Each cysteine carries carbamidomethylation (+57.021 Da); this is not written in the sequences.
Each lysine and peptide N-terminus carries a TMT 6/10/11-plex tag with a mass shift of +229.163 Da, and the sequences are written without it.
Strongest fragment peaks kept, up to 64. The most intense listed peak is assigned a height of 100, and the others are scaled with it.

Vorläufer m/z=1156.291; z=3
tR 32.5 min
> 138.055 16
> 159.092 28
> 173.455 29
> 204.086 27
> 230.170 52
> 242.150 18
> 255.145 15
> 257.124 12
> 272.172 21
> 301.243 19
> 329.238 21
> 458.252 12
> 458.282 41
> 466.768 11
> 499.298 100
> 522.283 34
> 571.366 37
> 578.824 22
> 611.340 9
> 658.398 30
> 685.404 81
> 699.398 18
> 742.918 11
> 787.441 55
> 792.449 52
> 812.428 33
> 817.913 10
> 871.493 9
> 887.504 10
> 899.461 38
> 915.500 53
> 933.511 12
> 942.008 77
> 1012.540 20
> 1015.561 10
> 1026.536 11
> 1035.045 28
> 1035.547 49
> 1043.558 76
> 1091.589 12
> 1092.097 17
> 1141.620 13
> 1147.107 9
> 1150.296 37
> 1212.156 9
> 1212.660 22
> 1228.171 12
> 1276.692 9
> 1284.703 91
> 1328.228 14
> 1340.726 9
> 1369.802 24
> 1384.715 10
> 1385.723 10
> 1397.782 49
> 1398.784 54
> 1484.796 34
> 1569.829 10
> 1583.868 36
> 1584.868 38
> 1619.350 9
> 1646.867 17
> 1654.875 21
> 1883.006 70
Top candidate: VELSEQQLQLWPSDVDKLSPTDNLPR with an M+1 precursor
Est. probability: 0.90
PTMs: only the fixed ones; Chemical formula: C148[13C]8H251N37[15N]2O49; Theoretical neutral mass: 3464.8557 Da; From protein: 2',3'-cyclic-nucleotide 3'-phosphodiesterase (CNP, P09543); Residues: 300-325; Measured neutral mass: 3465.851 Da (M+1 peak); Order taken from the database: L8-Q9, P12-D14, P20-D22, N23-L24, P25-R26
Fragment matches:
> 138.055 16 (unknown)
> 159.092 28 (immonium W)
> 173.455 29 (unknown)
> 204.086 27 (unknown)
> 230.170 52 (whole tag)
> 242.150 18 (internal QL)
> 255.145 15 (y2-NH3)
> 257.124 12 (internal QQ)
> 272.172 21 (y2)
> 301.243 19 (a1)
> 329.238 21 (b1)
> 458.252 12 (unknown)
> 458.282 41 (b2)
> 466.768 11 (unknown)
> 499.298 100 (y4)
> 522.283 34 (unknown)
> 571.366 37 (b3)
> 578.824 22 (unknown)
> 611.340 9 (unknown)
> 658.398 30 (b4)
> 685.404 81 (y10++)
> 699.398 18 (unknown)
> 742.918 11 (y11++)
> 787.441 55 (b5)
> 792.449 52 (y12++)
> 812.428 33 (y7)
> 817.913 10 (unknown)
> 871.493 9 (unknown)
> 887.504 10 (a6)
> 899.461 38 (y8)
> 915.500 53 (b6)
> 933.511 12 (unknown)
> 942.008 77 (y15++)
> 1012.540 20 (y9)
> 1015.561 10 (a7)
> 1026.536 11 (b7-NH3)
> 1035.045 28 (y16++)
> 1035.547 49 (y16++ 13C)
> 1043.558 76 (b7)
> 1091.589 12 (y17++)
> 1092.097 17 (y17++ 13C)
> 1141.620 13 (unknown)
> 1147.107 9 (y18-NH3++)
> 1150.296 37 (unknown)
> 1212.156 9 (y19++)
> 1212.660 22 (y19++ 13C)
> 1228.171 12 (unknown)
> 1276.692 9 (unknown)
> 1284.703 91 (b9)
> 1328.228 14 (unknown)
> 1340.726 9 (unknown)
> 1369.802 24 (y10)
> 1384.715 10 (unknown)
> 1385.723 10 (unknown)
> 1397.782 49 (b10)
> 1398.784 54 (b10 13C)
> 1484.796 34 (unknown)
> 1569.829 10 (unknown)
> 1583.868 36 (b11)
> 1584.868 38 (b11 13C)
> 1619.350 9 (unknown)
> 1646.867 17 (unknown)
> 1654.875 21 (unknown)
> 1883.006 70 (unknown)

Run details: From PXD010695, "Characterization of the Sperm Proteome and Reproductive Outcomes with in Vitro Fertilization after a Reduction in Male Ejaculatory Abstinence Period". The sample originates from Homo sapiens. Sample conditions: material: sperm from semen; clinical group: normal. The peptides come from proteins digested with trypsin. Measured on Orbitrap Fusion (HCD).